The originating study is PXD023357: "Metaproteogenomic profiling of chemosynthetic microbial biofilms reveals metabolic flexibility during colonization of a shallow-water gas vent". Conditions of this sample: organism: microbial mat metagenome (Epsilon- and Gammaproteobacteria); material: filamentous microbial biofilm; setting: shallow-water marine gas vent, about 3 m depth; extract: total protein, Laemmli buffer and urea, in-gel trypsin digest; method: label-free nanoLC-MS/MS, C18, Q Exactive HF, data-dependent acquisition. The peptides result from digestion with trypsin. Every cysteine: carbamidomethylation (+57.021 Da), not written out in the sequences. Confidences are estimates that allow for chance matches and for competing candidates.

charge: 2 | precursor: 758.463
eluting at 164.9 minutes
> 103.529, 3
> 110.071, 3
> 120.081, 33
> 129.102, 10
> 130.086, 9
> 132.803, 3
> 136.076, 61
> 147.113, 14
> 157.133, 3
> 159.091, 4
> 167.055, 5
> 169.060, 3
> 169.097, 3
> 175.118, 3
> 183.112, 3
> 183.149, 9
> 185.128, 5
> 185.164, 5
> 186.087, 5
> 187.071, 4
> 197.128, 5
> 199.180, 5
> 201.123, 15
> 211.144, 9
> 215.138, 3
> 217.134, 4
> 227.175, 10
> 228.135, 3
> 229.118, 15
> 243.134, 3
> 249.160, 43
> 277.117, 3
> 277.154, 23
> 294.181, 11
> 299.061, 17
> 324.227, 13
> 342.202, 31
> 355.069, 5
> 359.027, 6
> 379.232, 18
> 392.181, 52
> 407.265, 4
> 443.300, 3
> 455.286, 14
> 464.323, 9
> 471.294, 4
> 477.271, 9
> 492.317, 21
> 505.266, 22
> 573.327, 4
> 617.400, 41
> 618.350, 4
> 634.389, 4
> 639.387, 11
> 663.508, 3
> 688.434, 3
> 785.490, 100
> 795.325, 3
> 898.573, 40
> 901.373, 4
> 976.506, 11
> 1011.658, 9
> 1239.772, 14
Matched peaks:
mz,ion
147.113,y1 +K
294.181,y2 +F
407.265,y3 +L
617.400,y5 +PL
688.434,y6 +A
785.490,y7 +P
898.573,y8 +I
1011.658,y9 +L
1239.772,y11 +DL
277.154,b2 +YI
392.181,b3 +D
505.266,b4 +L
618.350,b5 +L
129.102,y1-H2O
130.086,y1-NH3
249.160,a2
477.271,a4
169.097,int(PA)
183.149,int(IP-CO)
199.180,int(LL-CO)
201.123,int(ID-CO)
211.144,int(IP)
227.175,int(LL)
229.118,int(ID)
324.227,int(LIP)
342.202,int(IDL)
379.232,int(IPAP)
455.286,int(IDLL)
471.294,int(PLLF)
492.317,int(PAPLL)
639.387,int(PAPLLF)
120.081,immonium F
136.076,immonium Y
Rank 1: YIDLLIPAPLLFK
Certainty: confident
Mods: none
Bonds covered: 10 of 12
Neutral mass: 1514.911 Da